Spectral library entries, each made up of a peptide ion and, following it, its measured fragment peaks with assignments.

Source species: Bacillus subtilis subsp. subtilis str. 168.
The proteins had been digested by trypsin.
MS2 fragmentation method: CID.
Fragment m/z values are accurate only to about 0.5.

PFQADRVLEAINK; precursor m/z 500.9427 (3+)
#1 217.19 = 1315 [a2+]
#2 218.17 = 215
#3 226.16 = 175
#4 243.24 = 105
#5 244.17 = 107
#6 245.19 = 602 [b2+]
#7 246.18 = 144
#8 261.20 = 258 [y2+]
#9 358.30 = 307 [b6++]
#10 373.15 = 426 [b3+]
#11 374.30 = 137
#12 407.88 = 394 [b7++]
#13 413.54 = 103
#14 421.26 = 152
#15 434.99 = 428
#16 445.29 = 445 [y4+]
#17 464.30 = 187
#18 464.91 = 116
#19 468.98 = 267 [y12+++]
#20 471.97 = 683 [y8++]
#21 489.64 = 243
#22 491.62 = 323
#23 492.57 = 139
#24 529.15 = 875 [b9++ or y9++]
#25 530.20 = 317
#26 550.45 = 110
#27 555.91 = 253
#28 564.69 = 3354 [b10++ or y10++]
#29 565.54 = 1520
#30 574.41 = 311 [y5+]
#31 575.42 = 112 [y5+ M+1]
#32 607.11 = 131
#33 611.21 = 103
#34 620.29 = 1215
#35 621.12 = 1027
#36 629.08 = 10000 [y11++]
#37 629.96 = 1726
#38 678.27 = 199
#39 679.17 = 172
#40 684.74 = 166
#41 687.58 = 197
#42 693.96 = 156
#43 695.52 = 133
#44 702.68 = 5015 [y12++]
#45 703.65 = 920
#46 707.77 = 100
#47 755.62 = 104
#48 812.53 = 174
#49 814.53 = 114
#50 868.67 = 137
#51 869.63 = 120
#52 996.65 = 112
#53 997.68 = 109
#54 1110.80 = 118
#55 1111.73 = 106
#56 1128.76 = 163
Posterior probability: 99%

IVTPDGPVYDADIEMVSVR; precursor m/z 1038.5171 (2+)
#1 361.19 = 417 [y3+]
#2 552.17 = 970
#3 615.35 = 1411
#4 686.36 = 1567
#5 687.39 = 521
#6 701.42 = 583
#7 720.41 = 420 [y6+]
#8 775.90 = 573 [y14++]
#9 799.47 = 785
#10 811.89 = 542
#11 849.34 = 606
#12 853.61 = 461
#13 872.82 = 487
#14 882.00 = 10000 [y16++]
#15 898.66 = 841
#16 899.57 = 686
#17 915.53 = 814
#18 923.23 = 1060
#19 924.78 = 8525
#20 925.47 = 541
#21 927.87 = 1069
#22 928.73 = 849
#23 930.41 = 410 [y8-H2O+]
#24 932.55 = 6255 [y17++]
#25 934.83 = 475
#26 948.49 = 731 [y8+]
#27 951.17 = 873
#28 952.37 = 1020
#29 972.69 = 423
#30 994.66 = 515
#31 1003.09 = 3167
#32 1010.01 = 465
#33 1011.72 = 509
#34 1015.85 = 440
#35 1019.53 = 1112 [y9+]
#36 1020.67 = 1206
#37 1024.77 = 691
#38 1072.04 = 493
#39 1082.50 = 586
#40 1134.57 = 859 [y10+]
#41 1145.32 = 777
#42 1146.22 = 469
#43 1165.00 = 518
#44 1177.58 = 775
#45 1208.72 = 768
#46 1209.81 = 440
#47 1211.06 = 496
#48 1233.45 = 636
#49 1297.74 = 1344 [y11+]
#50 1313.80 = 631
#51 1358.58 = 2057
#52 1359.63 = 1504
#53 1372.45 = 603
#54 1389.83 = 732
#55 1390.95 = 681
#56 1460.86 = 486
#57 1493.84 = 556 [y13+]
#58 1505.79 = 467
#59 1534.98 = 734
#60 1536.05 = 706
#61 1550.83 = 785 [y14+]
#62 1606.75 = 570
#63 1715.76 = 489 [b16+]
#64 1762.69 = 457
Posterior probability: 99%